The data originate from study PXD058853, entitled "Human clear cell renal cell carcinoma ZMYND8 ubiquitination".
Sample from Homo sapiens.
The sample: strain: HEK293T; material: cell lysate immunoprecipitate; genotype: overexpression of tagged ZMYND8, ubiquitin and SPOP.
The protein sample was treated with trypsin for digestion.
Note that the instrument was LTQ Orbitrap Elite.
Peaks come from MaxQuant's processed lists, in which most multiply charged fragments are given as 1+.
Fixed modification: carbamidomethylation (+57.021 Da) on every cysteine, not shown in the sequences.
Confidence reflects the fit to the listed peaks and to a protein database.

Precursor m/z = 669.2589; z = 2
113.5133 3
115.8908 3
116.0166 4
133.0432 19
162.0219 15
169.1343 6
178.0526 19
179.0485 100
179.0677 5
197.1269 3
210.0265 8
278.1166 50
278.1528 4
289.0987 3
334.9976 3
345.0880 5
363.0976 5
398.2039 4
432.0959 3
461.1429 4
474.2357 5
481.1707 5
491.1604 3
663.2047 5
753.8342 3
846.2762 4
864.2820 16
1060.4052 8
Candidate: DSCQGDSGGPVVC
P(correct): 0.99
Mass error: +0.7 ppm
Matched intensity: 75%
Bond coverage: 6 of 12
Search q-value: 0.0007
Cleavage: one end was not made by the enzyme
What each peak is:
179.0485	y1
278.1166	y2
474.2357	y4
363.0976	b3
491.1604	b4
663.2047	b6
864.2820	b9
1060.4052	b11
345.0880	b3-H2O
846.2762	b9-H2O
169.1343	PV-CO internal
197.1269	PV internal
289.0987	CQ internal
461.1429	CQGD internal
133.0432	imm(C(cam))